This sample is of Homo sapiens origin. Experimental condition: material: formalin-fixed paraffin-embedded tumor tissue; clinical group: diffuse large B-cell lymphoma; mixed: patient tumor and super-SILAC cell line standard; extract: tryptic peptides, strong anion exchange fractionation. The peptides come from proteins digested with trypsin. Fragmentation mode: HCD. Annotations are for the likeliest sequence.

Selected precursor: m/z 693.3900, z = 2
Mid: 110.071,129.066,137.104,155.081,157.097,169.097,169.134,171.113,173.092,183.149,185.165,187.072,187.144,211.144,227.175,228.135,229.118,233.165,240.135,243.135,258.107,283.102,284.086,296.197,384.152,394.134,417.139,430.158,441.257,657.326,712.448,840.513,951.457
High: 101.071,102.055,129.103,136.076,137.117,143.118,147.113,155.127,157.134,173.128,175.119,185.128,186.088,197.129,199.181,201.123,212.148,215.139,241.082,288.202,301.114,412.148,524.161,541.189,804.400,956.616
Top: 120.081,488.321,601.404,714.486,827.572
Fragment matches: y1 = 175.119; y2 = 288.202; y4 = 488.321; y5 = 601.404; y6 = 714.486; y7 = 827.572; y8 = 956.616; b3 = 301.114; b4 = 430.158; b3-H2O = 283.102; b3-NH3 = 284.086; b4-H2O = 412.148; b5-H2O = 541.189; a1 = 102.055; internal-LS-CO = 173.128; internal-GQ[Deamidated] = 187.072; internal-IL-CO = 199.181; internal-LS = 201.123; internal-EI-CO = 215.139; internal-IL = 227.175; internal-EI = 243.135
Call: ENGQ[Deamidated]EILLSLIR 60% / EN[Deamidated]GQEILLSLIR 35%
Measured neutral mass: 1384.765 Da